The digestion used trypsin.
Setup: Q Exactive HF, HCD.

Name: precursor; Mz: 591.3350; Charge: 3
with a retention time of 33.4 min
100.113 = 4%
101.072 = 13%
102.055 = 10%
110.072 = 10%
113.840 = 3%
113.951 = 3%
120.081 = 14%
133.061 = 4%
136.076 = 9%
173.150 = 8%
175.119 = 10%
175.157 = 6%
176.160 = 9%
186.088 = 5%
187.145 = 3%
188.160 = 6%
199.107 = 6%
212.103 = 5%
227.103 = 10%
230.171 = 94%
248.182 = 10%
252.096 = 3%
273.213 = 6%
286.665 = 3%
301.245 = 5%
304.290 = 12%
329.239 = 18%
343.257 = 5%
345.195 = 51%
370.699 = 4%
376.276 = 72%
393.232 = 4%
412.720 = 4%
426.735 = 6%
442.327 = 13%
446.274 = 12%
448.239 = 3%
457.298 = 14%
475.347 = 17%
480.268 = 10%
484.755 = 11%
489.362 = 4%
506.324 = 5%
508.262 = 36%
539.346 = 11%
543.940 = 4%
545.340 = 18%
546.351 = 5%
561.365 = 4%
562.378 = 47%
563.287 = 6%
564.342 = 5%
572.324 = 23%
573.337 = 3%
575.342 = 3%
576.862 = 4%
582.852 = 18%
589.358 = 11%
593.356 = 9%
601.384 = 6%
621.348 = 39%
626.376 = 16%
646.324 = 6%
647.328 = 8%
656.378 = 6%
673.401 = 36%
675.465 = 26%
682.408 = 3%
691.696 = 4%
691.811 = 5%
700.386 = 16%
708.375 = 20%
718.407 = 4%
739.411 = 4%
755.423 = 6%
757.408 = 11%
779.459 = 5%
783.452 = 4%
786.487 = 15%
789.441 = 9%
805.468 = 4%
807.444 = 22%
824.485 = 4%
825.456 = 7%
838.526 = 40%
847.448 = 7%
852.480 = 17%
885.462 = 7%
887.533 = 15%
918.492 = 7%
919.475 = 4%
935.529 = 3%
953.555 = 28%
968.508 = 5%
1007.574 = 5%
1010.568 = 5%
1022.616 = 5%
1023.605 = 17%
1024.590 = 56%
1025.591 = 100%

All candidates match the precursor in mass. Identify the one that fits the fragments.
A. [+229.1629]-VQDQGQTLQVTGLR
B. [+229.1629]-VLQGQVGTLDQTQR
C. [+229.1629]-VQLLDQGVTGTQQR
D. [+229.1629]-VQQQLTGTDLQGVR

(A)
Tally of matched b and y ions: 12 for A, 3 for B, 3 for C and 3 for D.

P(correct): 99%
Fragment ions: 101.07 immonium Q; 175.12 y1; 230.17 intact tag; 301.25 a1; 329.24 b1; 446.27 y4; 457.30 b2; 545.34 y5; 572.32 b3; 656.38 y6-NH3; 673.40 y6; 700.39 b4; 757.41 b5; 786.49 y7; 885.46 b6; 887.53 y8; 968.51 b7-H2O